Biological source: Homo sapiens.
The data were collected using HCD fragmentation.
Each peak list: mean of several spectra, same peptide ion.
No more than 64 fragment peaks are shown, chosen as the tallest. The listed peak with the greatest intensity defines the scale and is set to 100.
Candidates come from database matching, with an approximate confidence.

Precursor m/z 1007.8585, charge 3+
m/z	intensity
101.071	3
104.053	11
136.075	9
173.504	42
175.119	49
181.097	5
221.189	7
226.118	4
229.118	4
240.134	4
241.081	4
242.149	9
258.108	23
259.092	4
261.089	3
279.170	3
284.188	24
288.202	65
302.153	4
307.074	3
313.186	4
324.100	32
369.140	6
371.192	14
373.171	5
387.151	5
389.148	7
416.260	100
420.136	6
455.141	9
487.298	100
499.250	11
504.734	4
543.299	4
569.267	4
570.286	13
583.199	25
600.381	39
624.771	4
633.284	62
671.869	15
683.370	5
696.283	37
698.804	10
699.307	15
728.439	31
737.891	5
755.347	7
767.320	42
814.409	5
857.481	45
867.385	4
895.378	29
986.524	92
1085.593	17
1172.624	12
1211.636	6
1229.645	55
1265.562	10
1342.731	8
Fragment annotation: [(175.12, "y1"), (288.20, "y2"), (416.26, "y3"), (487.30, "y4"), (600.38, "y5"), (728.44, "y6"), (857.48, "y7"), (986.52, "y8"), (1085.59, "y9"), (543.30, "y9++"), (1172.62, "y10"), (1229.65, "y11"), (1342.73, "y12"), (671.87, "y12++"), (229.12, "int. VE"), (241.08, "int. EE-H2O"), (242.15, "int. QL"), (258.11, "int. EQ"), (259.09, "int. EE"), (313.19, "int. QLA"), (324.10, "int. YC[+57.0215]"), (369.14, "int. EEQ-H2O"), (371.19, "int. EQL"), (373.17, "int. GSVE"), (387.15, "int. EEQ"), (101.07, "imm. Q"), (104.05, "imm. M"), (136.08, "imm. Y")]
Interpretation: KGRYC[+57.0215]M[+15.9949]QLSQIQGLIGSVEEQLAQLR
Confidence: 99%
Elemental formula: C128H217N39O41S2 | Residues the ladder does not order: K1-L14